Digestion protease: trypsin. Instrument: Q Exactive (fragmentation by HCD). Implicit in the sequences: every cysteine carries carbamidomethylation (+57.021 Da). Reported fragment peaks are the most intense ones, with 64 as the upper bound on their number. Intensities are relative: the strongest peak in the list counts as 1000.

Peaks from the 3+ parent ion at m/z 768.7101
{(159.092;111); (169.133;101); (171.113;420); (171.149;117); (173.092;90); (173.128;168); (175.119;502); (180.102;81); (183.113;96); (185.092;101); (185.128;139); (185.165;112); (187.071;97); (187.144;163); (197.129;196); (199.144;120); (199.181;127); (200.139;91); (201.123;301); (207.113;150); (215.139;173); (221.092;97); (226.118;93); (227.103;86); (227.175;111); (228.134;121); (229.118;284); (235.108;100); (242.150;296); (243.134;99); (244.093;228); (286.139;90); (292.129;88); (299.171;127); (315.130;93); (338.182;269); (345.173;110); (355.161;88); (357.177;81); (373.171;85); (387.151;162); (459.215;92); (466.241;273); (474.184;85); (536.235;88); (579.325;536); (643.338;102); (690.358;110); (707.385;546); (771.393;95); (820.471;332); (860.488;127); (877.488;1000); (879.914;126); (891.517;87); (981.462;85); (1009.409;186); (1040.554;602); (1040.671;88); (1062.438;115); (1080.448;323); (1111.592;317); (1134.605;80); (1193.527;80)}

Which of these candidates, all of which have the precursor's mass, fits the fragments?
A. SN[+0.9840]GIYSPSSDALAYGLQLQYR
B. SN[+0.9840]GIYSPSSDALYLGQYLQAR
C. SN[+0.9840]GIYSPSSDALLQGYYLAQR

(A)
The counts of b and y ions that match are 14 for A, 7 for B and 7 for C.

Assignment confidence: highly likely
Explained peaks:
171.113 → GI internal
175.119 → y1
185.092 → SP internal
185.128 → AL internal
187.071 → DA internal
207.113 → AY-28 internal
221.092 → YG internal
235.108 → AY internal
242.150 → LQ internal
286.139 → N[+0.9840]GI internal
292.129 → QY internal
299.171 → GLQ internal
338.182 → y2
355.161 → b4-18
373.171 → b4
387.151 → PSSD internal
466.241 → y3
536.235 → b5
579.325 → y4
690.358 → y5-17
707.385 → y5
820.471 → y6
877.488 → y7
1009.409 → b10
1040.554 → y8
1062.438 → b11-18
1080.448 → b11
1111.592 → y9
1193.527 → b12